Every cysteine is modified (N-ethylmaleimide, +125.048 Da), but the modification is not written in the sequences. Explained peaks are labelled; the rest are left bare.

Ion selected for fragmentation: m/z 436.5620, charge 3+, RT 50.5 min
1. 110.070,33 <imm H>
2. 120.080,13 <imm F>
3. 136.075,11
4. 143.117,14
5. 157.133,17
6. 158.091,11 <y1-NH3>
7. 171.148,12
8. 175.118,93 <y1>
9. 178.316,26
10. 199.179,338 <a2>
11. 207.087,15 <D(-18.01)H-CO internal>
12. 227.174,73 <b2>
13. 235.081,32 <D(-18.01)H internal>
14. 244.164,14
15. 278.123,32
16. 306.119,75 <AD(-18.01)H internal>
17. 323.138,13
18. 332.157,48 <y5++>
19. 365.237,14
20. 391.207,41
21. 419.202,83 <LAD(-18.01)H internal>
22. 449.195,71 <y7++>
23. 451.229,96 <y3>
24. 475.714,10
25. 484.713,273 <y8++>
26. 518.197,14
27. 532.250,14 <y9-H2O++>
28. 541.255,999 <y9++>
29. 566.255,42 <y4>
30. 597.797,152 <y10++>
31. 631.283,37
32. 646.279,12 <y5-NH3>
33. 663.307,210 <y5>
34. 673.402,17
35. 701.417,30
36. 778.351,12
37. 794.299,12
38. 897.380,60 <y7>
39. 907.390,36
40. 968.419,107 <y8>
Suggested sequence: LILAD(-18.01)HPDFER, 0.90
Elemental formula: C60H90N16O17
Precursor mass error: -2.1 ppm
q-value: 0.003
Neutral mass: 1306.664 Da

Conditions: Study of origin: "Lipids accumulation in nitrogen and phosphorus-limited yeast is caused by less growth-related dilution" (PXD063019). Organisms in this study: Yarrowia lipolytica and Rhodotorula toruloides. Sample details: strain: IFO0880; material: cells; method: label-free data-dependent acquisition, Orbitrap Fusion Lumos. Proteins were proteolysed with trypsin. Precursor fragmentation: HCD.